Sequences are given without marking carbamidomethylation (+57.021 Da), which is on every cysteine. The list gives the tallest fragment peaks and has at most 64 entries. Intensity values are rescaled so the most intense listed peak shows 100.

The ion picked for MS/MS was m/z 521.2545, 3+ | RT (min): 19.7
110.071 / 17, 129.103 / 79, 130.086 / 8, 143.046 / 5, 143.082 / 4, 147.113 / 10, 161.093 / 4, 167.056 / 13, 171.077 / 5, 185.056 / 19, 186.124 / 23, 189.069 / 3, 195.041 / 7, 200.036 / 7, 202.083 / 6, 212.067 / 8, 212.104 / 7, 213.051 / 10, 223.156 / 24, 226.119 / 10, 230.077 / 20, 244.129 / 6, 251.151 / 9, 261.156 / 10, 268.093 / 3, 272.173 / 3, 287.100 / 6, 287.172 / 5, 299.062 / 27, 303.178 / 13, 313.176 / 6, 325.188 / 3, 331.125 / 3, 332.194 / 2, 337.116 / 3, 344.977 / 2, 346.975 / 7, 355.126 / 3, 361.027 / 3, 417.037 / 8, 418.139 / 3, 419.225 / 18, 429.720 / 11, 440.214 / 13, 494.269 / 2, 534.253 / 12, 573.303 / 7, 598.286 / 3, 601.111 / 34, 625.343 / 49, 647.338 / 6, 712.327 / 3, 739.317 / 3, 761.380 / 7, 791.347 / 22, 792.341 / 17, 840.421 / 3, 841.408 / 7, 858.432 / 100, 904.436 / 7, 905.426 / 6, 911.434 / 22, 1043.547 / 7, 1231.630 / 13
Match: DNTSTGKPNLDSANK (99%)
Mods: none
Molecular formula: C62H104N20O27
Precursor error: +2.4 ppm
Order not shown by the fragments: D1-N2, S4-T5, G6-K7
Assigned peaks: 129.103 -> y1-H2O | 130.086 -> y1-NH3 | 147.113 -> y1 | 202.083 -> a2 | 212.067 -> b2-H2O | 213.051 -> b2-NH3 | 230.077 -> b2 | 244.129 -> y2-NH3 | 261.156 -> y2 | 287.172 -> int. TGK | 325.188 -> int. PNL | 331.125 -> b3 | 332.194 -> y3 | 419.225 -> y4 | 429.720 -> y8 2+ | 440.214 -> int. PNLD | 534.253 -> y5 | 598.286 -> int. PNLDSA | 647.338 -> y6 | 761.380 -> y7 | 840.421 -> y8-H2O | 841.408 -> y8-NH3 | 858.432 -> y8 | 1043.547 -> y10 | 1231.630 -> y12

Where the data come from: Conditions of this sample: organism: Treponema phagedenis; material: cell pellet. Peptides were produced with trypsin as the protease. Instrument: Q Exactive.